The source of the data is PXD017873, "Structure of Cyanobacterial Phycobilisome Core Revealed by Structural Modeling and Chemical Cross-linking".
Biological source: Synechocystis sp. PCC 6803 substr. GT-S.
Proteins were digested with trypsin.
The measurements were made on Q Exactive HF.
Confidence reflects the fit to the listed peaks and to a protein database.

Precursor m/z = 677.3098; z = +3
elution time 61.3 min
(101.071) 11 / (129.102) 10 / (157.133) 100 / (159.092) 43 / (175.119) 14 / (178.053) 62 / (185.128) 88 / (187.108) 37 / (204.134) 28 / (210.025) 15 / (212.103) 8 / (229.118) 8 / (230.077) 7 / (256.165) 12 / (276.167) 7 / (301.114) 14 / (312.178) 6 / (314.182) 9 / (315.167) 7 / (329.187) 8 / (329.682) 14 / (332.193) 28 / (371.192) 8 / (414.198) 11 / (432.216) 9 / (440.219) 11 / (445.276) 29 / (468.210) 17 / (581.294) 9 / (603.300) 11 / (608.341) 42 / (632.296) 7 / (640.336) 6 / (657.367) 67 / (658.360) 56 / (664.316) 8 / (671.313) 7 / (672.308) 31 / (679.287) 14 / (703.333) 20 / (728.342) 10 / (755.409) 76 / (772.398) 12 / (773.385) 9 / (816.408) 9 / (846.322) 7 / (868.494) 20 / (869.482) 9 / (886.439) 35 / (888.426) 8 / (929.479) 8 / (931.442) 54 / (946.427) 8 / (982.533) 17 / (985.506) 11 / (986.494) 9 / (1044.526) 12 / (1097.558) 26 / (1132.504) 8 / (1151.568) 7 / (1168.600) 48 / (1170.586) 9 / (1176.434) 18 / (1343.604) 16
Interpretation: DVWGTQPNWDDIYQHR
Confidence in the match: fairly high
Modified residues: none | Chemical formula: C91H124N26O28 | Calculated monoisotopic mass: 2028.9078 Da | Cleavages seen: 6 of 15 | Source protein: Glycogen operon protein GlgX (glgX, P73608) | Residues: 122-137 | Protein's organism: Synechocystis sp. | Stretches of unproven order: D1-Q6, P7-N8, D10-I12, Y13-Q14
Fragment assignments:
ion	m/z
Imm-W	159.092
a2	187.108
y10++	672.308
y10	1343.604
y1	175.119
Imm-Q	101.071
y4	603.300
y8	1132.504
y7	946.427
precursor-H2O+++	671.313
y2	312.178
Further peaks fit a co-eluting peptide: ALADNLFYLQGK (2+), giving b2 185.128, y2 204.134, b3 256.165, y3 332.193, b4 371.192, y4 445.276, y5 608.341, y6 755.409, y7 868.494, y8 982.533, y9 1097.558, y10 1168.600